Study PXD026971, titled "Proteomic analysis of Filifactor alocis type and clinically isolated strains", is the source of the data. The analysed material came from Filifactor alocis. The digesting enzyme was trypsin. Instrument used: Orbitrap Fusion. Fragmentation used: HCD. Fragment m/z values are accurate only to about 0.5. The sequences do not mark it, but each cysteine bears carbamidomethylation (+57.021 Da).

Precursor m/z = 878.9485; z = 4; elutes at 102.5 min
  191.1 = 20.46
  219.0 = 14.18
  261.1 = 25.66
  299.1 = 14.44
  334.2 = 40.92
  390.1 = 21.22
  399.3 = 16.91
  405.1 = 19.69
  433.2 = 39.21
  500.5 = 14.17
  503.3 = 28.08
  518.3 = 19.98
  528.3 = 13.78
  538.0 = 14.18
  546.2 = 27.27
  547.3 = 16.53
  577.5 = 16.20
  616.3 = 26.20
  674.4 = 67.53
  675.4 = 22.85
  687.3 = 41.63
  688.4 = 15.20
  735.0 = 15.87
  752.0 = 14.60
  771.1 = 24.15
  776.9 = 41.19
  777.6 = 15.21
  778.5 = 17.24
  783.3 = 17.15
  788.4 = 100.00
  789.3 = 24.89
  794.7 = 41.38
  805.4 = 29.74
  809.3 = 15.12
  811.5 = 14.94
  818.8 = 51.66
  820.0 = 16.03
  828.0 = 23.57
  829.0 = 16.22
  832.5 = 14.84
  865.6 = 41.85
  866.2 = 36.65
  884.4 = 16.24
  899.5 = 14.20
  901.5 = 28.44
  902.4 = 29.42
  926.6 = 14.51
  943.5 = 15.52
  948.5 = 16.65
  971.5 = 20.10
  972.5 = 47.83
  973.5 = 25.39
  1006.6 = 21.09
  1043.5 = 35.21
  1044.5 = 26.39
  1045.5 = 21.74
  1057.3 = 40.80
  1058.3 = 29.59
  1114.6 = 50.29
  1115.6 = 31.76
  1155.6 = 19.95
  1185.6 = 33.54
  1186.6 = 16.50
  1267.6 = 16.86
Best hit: FADVLQPGN(deam)HGTTYGGNPIATNTAAAALTAIIENK
Probability correct: 35%
Runners-up: FADVLQPGNHGTTYGGNPIATN(deam)TAAAALTAIIENK (30%); FADVLQPGNHGTTYGGN(deam)PIATNTAAAALTAIIENK (15%); FADVLQ(deam)PGNHGTTYGGNPIATNTAAAALTAIIENK (5%)
Neutral mass: 3511.765 Da
Peak identities (first sequence): 788.4 y7, 674.4 b6, 1114.6 y11, 972.5 y9, 865.6 b17²⁺, 687.3 y6, 334.2 b3, 1057.3 b21²⁺, 433.2 b4, 1043.5 y10, 1185.6 y12, 1115.6 y11 isotope, 901.5 y8, 503.3 y4, 546.2 b5, 1044.5 y10 isotope, 616.3 y5, 261.1 y2, 973.5 y9 isotope, 789.3 y7 isotope, 675.4 b6 isotope, 390.1 y3, 191.1 a2, 1155.6 b23-H2O²⁺, 1186.6 y12 isotope, 943.5 b9, 688.4 y6 isotope, 809.3 b16²⁺, 752.0 b14²⁺, 219.0 b2, 528.3 b5-H2O